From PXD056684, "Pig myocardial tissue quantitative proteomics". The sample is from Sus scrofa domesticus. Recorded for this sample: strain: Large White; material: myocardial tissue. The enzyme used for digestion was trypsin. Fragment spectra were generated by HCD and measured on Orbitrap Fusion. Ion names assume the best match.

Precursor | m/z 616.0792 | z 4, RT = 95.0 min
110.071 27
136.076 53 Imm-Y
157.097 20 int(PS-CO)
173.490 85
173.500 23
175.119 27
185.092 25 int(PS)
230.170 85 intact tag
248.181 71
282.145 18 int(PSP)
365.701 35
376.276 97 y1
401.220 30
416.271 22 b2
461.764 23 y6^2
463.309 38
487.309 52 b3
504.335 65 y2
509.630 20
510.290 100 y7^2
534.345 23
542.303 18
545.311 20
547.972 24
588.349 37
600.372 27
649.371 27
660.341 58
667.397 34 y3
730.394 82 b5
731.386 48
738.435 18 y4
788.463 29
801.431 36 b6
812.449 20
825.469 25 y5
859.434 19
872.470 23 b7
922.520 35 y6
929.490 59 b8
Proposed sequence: (+229.16)-VSAENAAGLSEPSPPSAYQK(+229.16)
How sure: 99%
Competing matches: nothing close
Calculated monoisotopic mass: 2460.2902 Da | Mass error: -1.0 ppm | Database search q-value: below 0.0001 | Residues whose order the peaks leave open: V1-S2, E4-N5, L9-S13
Likely interfering peptide: (+229.16)-SVEDAQEASLALTQR, 3+, precursor 616.33. Ions: 175.119 = y1, 545.311 = b3, 588.349 = y5, 660.341 = b4, 788.463 = y7, 859.434 = b6